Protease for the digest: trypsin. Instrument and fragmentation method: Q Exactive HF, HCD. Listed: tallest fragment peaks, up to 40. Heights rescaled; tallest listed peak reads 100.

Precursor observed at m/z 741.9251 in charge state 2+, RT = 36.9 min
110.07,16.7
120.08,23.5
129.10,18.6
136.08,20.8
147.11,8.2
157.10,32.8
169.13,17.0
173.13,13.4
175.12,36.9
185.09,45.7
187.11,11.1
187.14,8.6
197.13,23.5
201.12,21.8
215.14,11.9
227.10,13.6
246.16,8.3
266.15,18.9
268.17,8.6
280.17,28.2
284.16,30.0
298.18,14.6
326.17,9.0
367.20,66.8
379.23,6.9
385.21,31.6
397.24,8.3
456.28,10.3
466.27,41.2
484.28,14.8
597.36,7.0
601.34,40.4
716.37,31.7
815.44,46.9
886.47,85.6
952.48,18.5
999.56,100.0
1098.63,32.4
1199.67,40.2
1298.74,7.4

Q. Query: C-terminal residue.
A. R = arginine.

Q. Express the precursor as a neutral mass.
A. The neutral mass is 1481.836 Da, from (m/z − 1.00728) × 2.

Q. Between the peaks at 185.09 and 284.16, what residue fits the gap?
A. Gap: 99.07 | Match: valine (V) | Residue mass: 99.07

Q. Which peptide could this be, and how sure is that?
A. SPVTVLAVDNAAVAR (0.99)

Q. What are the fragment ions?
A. 999.56 is y10 | 886.47 is y9 | 367.20 is b4-H2O | 815.44 is y8 | 185.09 is b2 | 466.27 is b5-H2O | 601.34 is y6 | 1199.67 is y12 | 175.12 is y1 | 157.10 is a2 | 1098.63 is y11 | 716.37 is y7 | 385.21 is b4 | 284.16 is b3 | 280.17 is int PVT-H2O | 197.13 is int PV | 201.12 is int VT | 266.15 is b3-H2O | 169.13 is int PV-CO | 484.28 is b5 | 298.18 is int PVT | 173.13 is int VT-CO | 456.28 is a5 | 397.24 is int PVTV | 246.16 is y2 | 1298.74 is y13 | 597.36 is b6

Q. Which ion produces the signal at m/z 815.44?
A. m/z 815.44 = y8; the last 8 residues (VDNAAVAR), charge 1+.

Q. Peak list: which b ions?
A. b2, b3, b4, b5 and b6.

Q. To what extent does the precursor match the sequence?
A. Calculation gives m/z 741.9174, hence an error of +10.4 ppm.